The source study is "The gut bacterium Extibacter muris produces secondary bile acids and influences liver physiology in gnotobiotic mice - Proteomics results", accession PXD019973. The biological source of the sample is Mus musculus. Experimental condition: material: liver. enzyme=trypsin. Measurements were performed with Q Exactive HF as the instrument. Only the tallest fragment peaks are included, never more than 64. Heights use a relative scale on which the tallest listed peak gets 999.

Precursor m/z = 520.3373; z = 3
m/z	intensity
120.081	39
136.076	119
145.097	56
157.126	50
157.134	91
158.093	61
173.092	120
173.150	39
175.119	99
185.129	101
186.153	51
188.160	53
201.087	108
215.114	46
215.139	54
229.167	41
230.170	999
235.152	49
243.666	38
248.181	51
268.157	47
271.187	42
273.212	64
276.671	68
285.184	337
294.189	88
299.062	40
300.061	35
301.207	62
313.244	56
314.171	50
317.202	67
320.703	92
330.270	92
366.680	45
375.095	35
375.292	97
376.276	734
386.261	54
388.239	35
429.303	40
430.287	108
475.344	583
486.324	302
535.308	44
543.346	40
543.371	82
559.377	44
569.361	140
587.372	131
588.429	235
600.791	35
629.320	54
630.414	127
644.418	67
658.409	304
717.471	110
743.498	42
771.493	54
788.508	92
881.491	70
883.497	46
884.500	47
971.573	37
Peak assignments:
mz,ion
376.276,y(1) +K[TMT6plex]
475.344,y(2) +V
588.429,y(3) +L
717.471,y(4) +E
788.508,y(5) +A
486.324,b(2) +K[TMT6plex]Q
243.666,b(2)^2+
587.372,b(3) +T
294.189,b(3)^2+
658.409,b(4) +A
771.493,b(5) +L
971.573,b(7) +AE
235.152,b(2)-NH3^2+
569.361,b(3)-H2O
285.184,b(3)-H2O^2+
320.703,b(4)-H2O^2+
330.270,a(1)
559.377,a(3)
630.414,a(4)
743.498,a(5)
145.097,int. TA-CO
157.134,int. AL-CO
173.092,int. TA
185.129,int. AL
201.087,int. AE
314.171,int. LAE
230.170,tag ion
Proposed peptide: K[TMT6plex]QTALAELVK[TMT6plex]
Reliability: 95%
Modifications: a TMT 6/10/11-plex tag on K1 and a TMT 6/10/11-plex tag on K10
Elemental formula: C65[13C]8H129N15[15N]2O19
Theoretical neutral mass: 1557.9860 Da
Precursor error: +2.6 ppm
Matched intensity: 71%
From protein: Albumin (Alb, P07724)
Location: 549-558
Taxon: Mus musculus
Precursor neutral mass: 1557.990 Da
Order not shown by the fragments: K1-Q2